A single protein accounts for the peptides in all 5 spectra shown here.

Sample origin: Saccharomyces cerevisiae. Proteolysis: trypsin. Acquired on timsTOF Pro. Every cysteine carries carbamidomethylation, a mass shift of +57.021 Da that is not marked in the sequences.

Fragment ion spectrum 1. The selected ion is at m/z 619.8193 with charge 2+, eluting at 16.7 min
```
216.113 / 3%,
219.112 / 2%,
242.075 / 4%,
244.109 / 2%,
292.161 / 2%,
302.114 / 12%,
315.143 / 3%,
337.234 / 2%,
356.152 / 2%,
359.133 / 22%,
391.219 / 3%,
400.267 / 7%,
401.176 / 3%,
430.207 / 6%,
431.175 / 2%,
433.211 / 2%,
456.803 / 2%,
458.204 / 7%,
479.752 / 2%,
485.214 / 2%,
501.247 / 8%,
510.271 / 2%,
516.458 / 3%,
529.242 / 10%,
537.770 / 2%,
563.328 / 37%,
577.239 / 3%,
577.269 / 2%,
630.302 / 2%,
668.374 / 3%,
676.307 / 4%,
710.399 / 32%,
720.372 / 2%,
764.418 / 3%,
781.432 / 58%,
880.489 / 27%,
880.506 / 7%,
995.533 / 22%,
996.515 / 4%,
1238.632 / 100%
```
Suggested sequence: GWDVAFYKPR [99%]
Fragment assignments: 400.267 [y3] | 563.328 [y4] | 710.399 [y5] | 781.432 [y6] | 391.219 [y6^2+] | 880.506 [y7] | 995.533 [y8] | 244.109 [b2] | 359.133 [b3] | 458.204 [b4] | 529.242 [b5] | 676.307 [b6] | 764.418 [y6-NH3] | 216.113 [a2] | 430.207 [a4] | 501.247 [a5] | 1238.632 [p] | 219.112 [internal AF] | 302.114 [internal WD] | 433.211 [internal DVAF] | 510.271 [internal AFYK]

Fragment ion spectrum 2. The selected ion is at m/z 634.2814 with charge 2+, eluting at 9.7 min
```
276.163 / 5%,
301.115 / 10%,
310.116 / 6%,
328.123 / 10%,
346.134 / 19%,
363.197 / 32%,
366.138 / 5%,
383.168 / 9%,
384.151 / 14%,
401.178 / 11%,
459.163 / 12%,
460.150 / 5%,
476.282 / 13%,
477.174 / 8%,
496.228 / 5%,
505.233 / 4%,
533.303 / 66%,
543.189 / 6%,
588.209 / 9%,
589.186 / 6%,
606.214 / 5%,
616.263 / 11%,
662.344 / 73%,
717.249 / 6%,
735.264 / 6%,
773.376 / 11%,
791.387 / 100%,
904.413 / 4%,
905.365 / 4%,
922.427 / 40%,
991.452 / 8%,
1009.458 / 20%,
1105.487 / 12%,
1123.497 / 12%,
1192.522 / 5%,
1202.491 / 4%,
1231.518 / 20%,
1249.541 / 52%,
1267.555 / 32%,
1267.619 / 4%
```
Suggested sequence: GSNSMEEGLSTR [99%]
Fragment assignments: 276.163 [y2] | 363.197 [y3] | 476.282 [y4] | 533.303 [y5] | 662.344 [y6] | 791.387 [y7] | 922.427 [y8] | 1009.458 [y9] | 505.233 [y9^2+] | 1123.497 [y10] | 346.134 [b4] | 477.174 [b5] | 606.214 [b6] | 735.264 [b7] | 905.365 [b9] | 773.376 [y7-H2O] | 904.413 [y8-H2O] | 991.452 [y9-H2O] | 496.228 [y9-H2O^2+] | 1105.487 [y10-H2O] | 1192.522 [y11-H2O] | 328.123 [b4-H2O] | 459.163 [b5-H2O] | 460.150 [b5-NH3] | 588.209 [b6-H2O] | 589.186 [b6-NH3] | 717.249 [b7-H2O] | 1267.555 [p]

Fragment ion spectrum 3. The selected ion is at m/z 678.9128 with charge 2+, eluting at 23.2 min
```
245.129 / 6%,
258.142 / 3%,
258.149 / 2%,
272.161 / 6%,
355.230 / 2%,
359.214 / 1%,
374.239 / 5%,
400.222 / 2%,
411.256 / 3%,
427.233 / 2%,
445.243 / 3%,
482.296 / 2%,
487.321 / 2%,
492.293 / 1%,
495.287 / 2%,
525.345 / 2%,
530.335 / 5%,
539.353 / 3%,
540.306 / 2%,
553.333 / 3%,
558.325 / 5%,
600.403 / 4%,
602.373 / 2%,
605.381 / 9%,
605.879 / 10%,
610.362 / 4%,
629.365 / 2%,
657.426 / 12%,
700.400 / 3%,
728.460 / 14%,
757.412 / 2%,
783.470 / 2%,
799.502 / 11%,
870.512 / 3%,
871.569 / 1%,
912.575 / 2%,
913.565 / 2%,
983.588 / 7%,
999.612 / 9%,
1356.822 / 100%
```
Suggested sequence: FPLSLAAGIIVQK [99%]
Fragment assignments: 374.239 [y3] | 487.321 [y4] | 600.403 [y5] | 657.426 [y6] | 728.460 [y7] | 799.502 [y8] | 912.575 [y9] | 999.612 [y10] | 605.381 [y12^2+] | 245.129 [b2] | 445.243 [b4] | 558.325 [b5] | 629.365 [b6] | 700.400 [b7] | 757.412 [b8] | 870.512 [b9] | 983.588 [b10] | 258.142 [y2-NH3] | 427.233 [b4-H2O] | 530.335 [a5] | 1356.822 [p] | 272.161 [internal SLA] | 355.230 [internal AGII] | 411.256 [internal PLSL] | 482.296 [internal PLSLA] | 553.333 [internal PLSLAA] | 605.879 [y12^2+ iso1]

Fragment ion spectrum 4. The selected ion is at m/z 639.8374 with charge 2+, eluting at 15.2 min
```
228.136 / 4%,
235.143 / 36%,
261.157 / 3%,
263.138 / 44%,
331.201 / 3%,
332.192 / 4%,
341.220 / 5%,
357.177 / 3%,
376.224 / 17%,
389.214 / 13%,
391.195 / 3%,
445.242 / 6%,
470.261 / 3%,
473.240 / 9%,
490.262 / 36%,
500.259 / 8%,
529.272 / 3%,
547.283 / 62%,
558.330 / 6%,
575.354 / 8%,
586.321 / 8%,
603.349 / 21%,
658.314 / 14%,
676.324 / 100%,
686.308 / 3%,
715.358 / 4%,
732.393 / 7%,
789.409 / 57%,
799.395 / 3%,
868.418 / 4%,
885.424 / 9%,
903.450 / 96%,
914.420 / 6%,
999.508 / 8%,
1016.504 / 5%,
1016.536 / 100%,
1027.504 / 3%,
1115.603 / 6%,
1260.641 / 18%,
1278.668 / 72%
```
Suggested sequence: YVINLEGTGAGGK [99%]
Fragment assignments: 261.157 [y3] | 332.192 [y4] | 389.214 [y5] | 547.283 [y7] | 676.324 [y8] | 903.450 [y10] | 1016.536 [y11] | 1115.603 [y12] | 263.138 [b2] | 376.224 [b3] | 490.262 [b4] | 603.349 [b5] | 732.393 [b6] | 789.409 [b7] | 529.272 [y7-H2O] | 658.314 [y8-H2O] | 999.508 [y11-NH3] | 500.259 [y11-NH3^2+] | 473.240 [b4-NH3] | 586.321 [b5-NH3] | 715.358 [b6-NH3] | 235.143 [a2] | 575.354 [a5] | 1278.668 [p] | 341.220 [internal INL] | 357.177 [internal NLE] | 470.261 [internal INLE]

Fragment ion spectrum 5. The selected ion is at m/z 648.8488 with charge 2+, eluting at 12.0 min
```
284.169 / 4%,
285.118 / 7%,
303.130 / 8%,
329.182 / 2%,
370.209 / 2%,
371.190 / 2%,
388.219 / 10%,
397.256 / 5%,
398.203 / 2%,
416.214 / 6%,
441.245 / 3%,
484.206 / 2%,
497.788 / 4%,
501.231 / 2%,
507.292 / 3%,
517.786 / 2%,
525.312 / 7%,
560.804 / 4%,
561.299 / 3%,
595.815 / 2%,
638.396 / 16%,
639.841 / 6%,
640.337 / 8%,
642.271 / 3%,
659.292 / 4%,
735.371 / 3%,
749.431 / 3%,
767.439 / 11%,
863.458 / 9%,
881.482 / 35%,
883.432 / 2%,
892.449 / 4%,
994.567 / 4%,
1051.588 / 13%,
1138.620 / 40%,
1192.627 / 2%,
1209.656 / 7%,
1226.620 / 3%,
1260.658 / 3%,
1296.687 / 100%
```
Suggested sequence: SASGINELQLHK [99%]
Fragment assignments: 284.169 [y2] | 397.256 [y3] | 525.312 [y4] | 638.396 [y5] | 767.439 [y6] | 881.482 [y7] | 441.245 [y7^2+] | 994.567 [y8] | 497.788 [y8^2+] | 1051.588 [y9] | 1138.620 [y10] | 1209.656 [y11] | 303.130 [b4] | 416.214 [b5] | 659.292 [b7] | 749.431 [y6-H2O] | 517.786 [y9-NH3^2+] | 560.804 [y10-H2O^2+] | 561.299 [y10-NH3^2+] | 1192.627 [y11-NH3] | 285.118 [b4-H2O] | 398.203 [b5-H2O] | 642.271 [b7-NH3] | 388.219 [a5] | 639.841 [p-H2O^2+] | 640.337 [p-NH3^2+] | 1296.687 [p] | 329.182 [internal ASGI] | 371.190 [internal ELQ]

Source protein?
Vacuolar membrane protease (PFF1, P38244).

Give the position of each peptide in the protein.
YVINLEGTGAGGK (221-233), GWDVAFYKPR (287-296), FPLSLAAGIIVQK (398-410), GSNSMEEGLSTR (605-616), SASGINELQLHK (873-884).

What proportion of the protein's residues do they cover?
60 of 976 residues (6%).